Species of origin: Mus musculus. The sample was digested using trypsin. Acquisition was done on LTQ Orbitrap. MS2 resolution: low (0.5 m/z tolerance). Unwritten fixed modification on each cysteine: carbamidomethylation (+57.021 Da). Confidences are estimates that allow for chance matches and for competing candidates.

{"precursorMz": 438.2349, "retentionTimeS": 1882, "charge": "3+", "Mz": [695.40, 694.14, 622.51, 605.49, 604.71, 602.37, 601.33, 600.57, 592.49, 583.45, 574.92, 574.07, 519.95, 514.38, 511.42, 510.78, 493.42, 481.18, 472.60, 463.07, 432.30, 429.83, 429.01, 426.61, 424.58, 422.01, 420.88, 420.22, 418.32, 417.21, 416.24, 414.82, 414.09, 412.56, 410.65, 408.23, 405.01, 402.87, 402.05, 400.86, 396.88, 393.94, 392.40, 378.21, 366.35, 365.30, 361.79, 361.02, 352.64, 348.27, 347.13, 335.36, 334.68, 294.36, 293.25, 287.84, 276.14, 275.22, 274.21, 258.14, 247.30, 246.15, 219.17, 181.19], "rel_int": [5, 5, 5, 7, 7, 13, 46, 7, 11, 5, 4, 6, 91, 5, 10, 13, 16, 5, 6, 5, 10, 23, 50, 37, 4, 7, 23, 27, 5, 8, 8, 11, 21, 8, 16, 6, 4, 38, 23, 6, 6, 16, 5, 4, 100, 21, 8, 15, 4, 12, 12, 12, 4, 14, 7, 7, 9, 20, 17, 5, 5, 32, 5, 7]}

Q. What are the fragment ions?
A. y1 at 181.19, y3 at 335.36, y5 at 493.42, y6 at 592.49, y8^2 at 402.87, y10^2 at 519.95, y10^3 at 347.13, b2 at 275.22, b5 at 622.51, b7-H2O^2 at 402.05

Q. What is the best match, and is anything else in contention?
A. NCPHIVVGTPGR(+6.02)
ID confidence: probable, 90%

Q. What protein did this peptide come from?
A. Spliceosome RNA helicase Ddx39b (Ddx39b, Q9Z1N5), residues 164 to 175.